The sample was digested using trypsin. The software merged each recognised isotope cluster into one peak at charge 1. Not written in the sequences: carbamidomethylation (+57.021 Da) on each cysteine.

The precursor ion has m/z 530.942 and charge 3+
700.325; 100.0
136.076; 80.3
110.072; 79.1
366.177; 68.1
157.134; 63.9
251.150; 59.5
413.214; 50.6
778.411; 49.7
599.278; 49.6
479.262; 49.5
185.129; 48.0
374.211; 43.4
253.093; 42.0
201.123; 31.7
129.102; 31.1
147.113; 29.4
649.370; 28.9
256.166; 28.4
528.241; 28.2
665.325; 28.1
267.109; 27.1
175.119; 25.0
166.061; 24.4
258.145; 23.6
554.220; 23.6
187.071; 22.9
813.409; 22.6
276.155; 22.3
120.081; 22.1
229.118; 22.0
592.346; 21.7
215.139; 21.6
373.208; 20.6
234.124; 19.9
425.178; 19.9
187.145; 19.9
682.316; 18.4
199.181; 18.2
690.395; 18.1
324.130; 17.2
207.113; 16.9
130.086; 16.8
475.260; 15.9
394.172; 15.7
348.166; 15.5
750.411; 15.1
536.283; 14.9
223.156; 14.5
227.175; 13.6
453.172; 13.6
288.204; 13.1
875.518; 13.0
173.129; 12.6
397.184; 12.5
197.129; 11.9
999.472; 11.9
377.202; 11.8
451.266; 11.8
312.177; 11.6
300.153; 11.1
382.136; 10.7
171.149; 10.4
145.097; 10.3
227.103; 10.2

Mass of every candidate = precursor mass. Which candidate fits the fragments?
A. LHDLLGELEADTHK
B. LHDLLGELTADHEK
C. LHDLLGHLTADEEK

B: LHDLLGELTADHEK. For the b and y ions, the match counts are 10 for A, 15 for B and 8 for C.

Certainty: 99%
Peaks accounted for:
* 110.072 = imm. H
* 129.102 = y(1)-H2O
* 130.086 = y(1)-NH3
* 147.113 = y(1)
* 187.071 = internal GE
* 187.145 = internal LT-CO
* 197.129 = internal LT-H2O
* 199.181 = internal LL-CO
* 201.123 = internal DL-CO
* 207.113 = y(3)^2
* 215.139 = internal LT
* 223.156 = a(2)
* 227.175 = internal LL
* 229.118 = internal DL
* 251.150 = b(2)
* 253.093 = internal HD
* 258.145 = y(2)-H2O
* 267.109 = internal HE
* 276.155 = y(2)
* 300.153 = internal LGE
* 324.130 = internal ADH
* 348.166 = b(3)-H2O
* 366.177 = b(3)
* 382.136 = internal DHE
* 413.214 = y(3)
* 425.178 = internal TADH
* 451.266 = a(4)
* 453.172 = internal ADHE
* 479.262 = b(4)
* 528.241 = y(4)
* 592.346 = b(5)
* 599.278 = y(5)
* 649.370 = b(6)
* 682.316 = y(6)-H2O
* 700.325 = y(6)
* 750.411 = a(7)
* 778.411 = b(7)
* 813.409 = y(7)
* 999.472 = y(9)